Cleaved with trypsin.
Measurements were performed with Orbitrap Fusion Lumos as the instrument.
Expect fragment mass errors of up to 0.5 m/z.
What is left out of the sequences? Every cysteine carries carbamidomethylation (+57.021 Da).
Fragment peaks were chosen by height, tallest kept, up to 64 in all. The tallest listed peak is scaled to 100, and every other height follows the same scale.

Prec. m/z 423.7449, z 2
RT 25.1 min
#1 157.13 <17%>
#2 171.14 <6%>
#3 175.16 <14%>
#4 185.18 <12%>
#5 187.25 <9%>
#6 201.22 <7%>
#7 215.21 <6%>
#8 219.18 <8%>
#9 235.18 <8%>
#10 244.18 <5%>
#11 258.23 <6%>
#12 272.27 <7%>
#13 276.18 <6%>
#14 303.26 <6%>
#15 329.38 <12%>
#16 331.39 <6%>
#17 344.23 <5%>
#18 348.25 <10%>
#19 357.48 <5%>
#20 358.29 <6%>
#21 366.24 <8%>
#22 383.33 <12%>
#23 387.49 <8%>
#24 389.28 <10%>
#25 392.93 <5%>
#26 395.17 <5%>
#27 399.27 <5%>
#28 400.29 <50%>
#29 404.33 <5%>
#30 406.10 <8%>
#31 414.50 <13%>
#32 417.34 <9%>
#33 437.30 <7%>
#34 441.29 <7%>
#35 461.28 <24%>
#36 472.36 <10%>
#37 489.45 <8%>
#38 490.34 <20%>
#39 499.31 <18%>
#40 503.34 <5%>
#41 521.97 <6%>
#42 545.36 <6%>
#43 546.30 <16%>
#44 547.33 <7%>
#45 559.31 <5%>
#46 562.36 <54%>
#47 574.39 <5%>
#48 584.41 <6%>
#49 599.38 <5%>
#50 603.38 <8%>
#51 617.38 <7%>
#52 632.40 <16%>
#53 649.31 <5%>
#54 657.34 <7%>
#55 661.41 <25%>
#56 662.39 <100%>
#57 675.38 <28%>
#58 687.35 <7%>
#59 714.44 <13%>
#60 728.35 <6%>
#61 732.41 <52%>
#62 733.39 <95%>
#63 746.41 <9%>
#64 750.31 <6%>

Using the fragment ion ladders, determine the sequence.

The precursor is at m/z 423.7449, its charge is 2+, and its neutral mass is 845.475 Da.

Starting from water plus a proton (19.018), the y series reads from the C-terminus:
y1 175.16: +156.14 = R
y2 303.26: +128.10 = K/Q
y3 400.29: +97.03 = P
y4 499.31: +99.02 = V
y5 662.39: +163.08 = Y
y6 733.39: +71.00 = A
From the last y ion to the whole peptide (MH+): 113.09 = L/I

b ladder, read from the N-terminal end, beginning with a proton (1.007):
b2 185.18: +184.17 = a gap that fits A + L/I, or P + S (order open)
b3 348.25: +163.07 = Y

Record: peptide IAYVPQR, matched; mass 845.476 Da, calculated. The steps do not tell L from I or K from Q, so the letters chosen there are not shown by the ladders.

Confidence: 99%
Fragment annotation:
662.39 → y(5)
733.39 → y(6)
400.29 → y(3)
499.31 → y(4)
157.13 → a(2) or y(1)-H2O
175.16 → y(1)
383.33 → y(3)-NH3
185.18 → b(2)
348.25 → b(3)
303.26 → y(2)